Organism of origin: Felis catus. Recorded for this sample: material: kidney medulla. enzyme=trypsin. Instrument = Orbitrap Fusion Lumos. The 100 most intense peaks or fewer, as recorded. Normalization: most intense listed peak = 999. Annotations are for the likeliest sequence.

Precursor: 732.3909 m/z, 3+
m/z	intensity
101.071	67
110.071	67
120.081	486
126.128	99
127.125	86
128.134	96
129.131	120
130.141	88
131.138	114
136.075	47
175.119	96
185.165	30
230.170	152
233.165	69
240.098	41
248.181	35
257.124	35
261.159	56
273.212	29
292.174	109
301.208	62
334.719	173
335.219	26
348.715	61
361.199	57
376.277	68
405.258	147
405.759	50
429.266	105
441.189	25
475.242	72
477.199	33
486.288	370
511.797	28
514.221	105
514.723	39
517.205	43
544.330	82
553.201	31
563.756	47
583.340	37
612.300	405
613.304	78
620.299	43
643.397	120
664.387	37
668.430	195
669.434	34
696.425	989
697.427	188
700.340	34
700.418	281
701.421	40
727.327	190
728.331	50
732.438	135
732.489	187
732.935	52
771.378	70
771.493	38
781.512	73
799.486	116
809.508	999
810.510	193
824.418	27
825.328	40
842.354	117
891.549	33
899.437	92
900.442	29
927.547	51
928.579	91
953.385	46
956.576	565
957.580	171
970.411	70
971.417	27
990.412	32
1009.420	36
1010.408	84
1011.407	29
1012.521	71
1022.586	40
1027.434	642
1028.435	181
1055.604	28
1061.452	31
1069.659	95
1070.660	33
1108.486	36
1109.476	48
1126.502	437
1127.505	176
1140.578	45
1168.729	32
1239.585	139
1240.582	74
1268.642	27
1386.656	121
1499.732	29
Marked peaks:
- y1 +R, 175.119
- y5, 700.340
- y6 +A, 771.378
- y7 +Q, 899.437
- y8 +L, 1012.521
- y9 +Q, 1140.578
- y10 +Q, 1268.642
- b3 +(+229.16)-NSL, 544.330
- b4 +V, 643.397
- b5 +G, 700.418
- b6 +V, 799.486
- b7 +Q, 927.547
- b8 +Q, 1055.604
- a6, 771.493
- immonium Q, 101.071
- immonium F, 120.081
- immonium Y, 136.075
- cleaved tag, 230.170
- reporter, 126.128
- reporter, 127.125
- reporter, 128.134
- reporter, 129.131
- reporter, 130.141
- reporter, 131.138
- b5 13C, 701.421
- y7 13C, 900.442
Best hit: (+229.16)-NSLVGVQQQLQAFNTYR [0.90]
Chemical formula: C94[13C]4H156N27[15N]O29
Precursor mass error: -8.6 ppm
Intensity explained: 22%
Bond coverage: 11 of 16
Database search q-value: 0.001
Protein's organism: Felis catus
Observed mass: 2194.151 Da
Termini: one end was not made by the enzyme
Residues the ladder does not order: N1-L3, F13-Y16